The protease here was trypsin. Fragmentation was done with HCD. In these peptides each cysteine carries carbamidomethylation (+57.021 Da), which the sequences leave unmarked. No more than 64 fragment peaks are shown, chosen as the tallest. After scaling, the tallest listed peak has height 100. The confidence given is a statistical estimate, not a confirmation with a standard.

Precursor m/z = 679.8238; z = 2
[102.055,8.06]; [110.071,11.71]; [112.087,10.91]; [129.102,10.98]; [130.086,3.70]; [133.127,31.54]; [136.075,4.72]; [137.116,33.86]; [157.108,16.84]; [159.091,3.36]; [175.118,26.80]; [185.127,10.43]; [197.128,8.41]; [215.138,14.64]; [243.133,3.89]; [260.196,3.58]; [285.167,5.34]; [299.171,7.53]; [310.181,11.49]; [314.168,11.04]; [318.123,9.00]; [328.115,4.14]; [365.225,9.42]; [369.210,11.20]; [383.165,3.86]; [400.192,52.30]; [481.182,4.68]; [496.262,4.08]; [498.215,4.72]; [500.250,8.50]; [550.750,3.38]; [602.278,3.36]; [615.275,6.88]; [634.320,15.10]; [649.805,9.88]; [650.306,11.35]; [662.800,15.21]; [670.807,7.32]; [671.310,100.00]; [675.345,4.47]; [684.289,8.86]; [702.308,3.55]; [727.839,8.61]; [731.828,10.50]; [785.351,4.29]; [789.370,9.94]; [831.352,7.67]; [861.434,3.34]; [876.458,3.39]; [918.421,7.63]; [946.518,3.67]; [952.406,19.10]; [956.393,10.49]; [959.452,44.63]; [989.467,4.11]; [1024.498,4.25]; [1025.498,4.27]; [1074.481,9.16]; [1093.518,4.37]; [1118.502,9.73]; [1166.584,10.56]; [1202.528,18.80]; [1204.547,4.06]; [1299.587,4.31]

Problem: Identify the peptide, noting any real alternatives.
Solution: RQDKFWYCR
Reliability: 0.99

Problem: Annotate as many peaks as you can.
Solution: 671.310 (precursor-NH3(2+)); 400.192 (b3); 959.452 (y6); 175.118 (y1); 1202.528 (y8); 157.108 (y1-H2O); 112.087 (imm(R-NH3)); 1074.481 (y7); 318.123 (y2-NH3); 684.289 (y4); 831.352 (y5); 670.807 (precursor-H2O(2+)); 285.167 (b2); 498.215 (y3); 136.075 (imm(Y)); 481.182 (y3-NH3); 675.345 (b5); 1025.498 (b7+i); 1024.498 (b7); 383.165 (b3-NH3); 159.091 (imm(W)); 861.434 (b6)

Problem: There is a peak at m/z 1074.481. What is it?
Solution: Peak at m/z 1074.481, assigned y7: the last 7 residues (DKFWYCR), charge 1+.

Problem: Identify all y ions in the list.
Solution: y1, y3, y4, y5, y6, y7 and y8.

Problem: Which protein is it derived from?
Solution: Engulfment and cell motility protein 1 (ELMO1, Q92556), residues 570 to 578.